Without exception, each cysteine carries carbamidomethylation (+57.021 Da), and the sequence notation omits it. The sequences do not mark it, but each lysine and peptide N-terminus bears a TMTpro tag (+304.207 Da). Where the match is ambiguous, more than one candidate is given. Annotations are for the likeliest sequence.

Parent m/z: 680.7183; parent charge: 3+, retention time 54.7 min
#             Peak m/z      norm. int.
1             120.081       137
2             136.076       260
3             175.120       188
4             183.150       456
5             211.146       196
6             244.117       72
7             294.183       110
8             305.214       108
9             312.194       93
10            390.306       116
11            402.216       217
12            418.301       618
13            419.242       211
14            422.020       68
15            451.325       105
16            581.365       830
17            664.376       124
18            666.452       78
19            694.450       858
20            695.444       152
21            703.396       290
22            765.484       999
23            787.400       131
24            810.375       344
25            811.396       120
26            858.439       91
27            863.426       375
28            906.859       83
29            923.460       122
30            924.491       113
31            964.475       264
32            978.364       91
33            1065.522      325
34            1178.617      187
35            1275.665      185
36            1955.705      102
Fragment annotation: 765.484 -> b4, 694.450 -> b3, 581.365 -> b2, 418.301 -> b1, 183.150 -> int. PL-CO, 863.426 -> y7, 1065.522 -> y9, 703.396 -> y6, 964.475 -> y8, 136.076 -> immonium Y, 402.216 -> y3-NH3, 419.242 -> y3, 211.146 -> int. PL, 175.120 -> y1, 1178.617 -> y10, 1275.665 -> y11, 120.081 -> immonium F, 390.306 -> a1, 294.183 -> int. PLT-H2O, 305.214 -> cleaved tag, 312.194 -> int. PLT, 666.452 -> a3
Plausible peptides: {"LYLAPLTTCGNLPFR": 0.99}
Mods: only the fixed ones
Elemental formula: C88[13C]7H151N21[15N]2O24S
Monoisotopic mass: 2039.1199 Da
Explained intensity: 81%
Cleavages seen: 11 of 14
From protein: tRNA-dihydrouridine(47) synthase [NAD(P)(+)]-like (Dus3l, Q91XI1)

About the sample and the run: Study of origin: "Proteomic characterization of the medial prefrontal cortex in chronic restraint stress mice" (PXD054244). The material is from Mus musculus. The sample: material: medial prefrontal cortex. The peptides come from proteins digested with trypsin. Acquired on Orbitrap Fusion Lumos.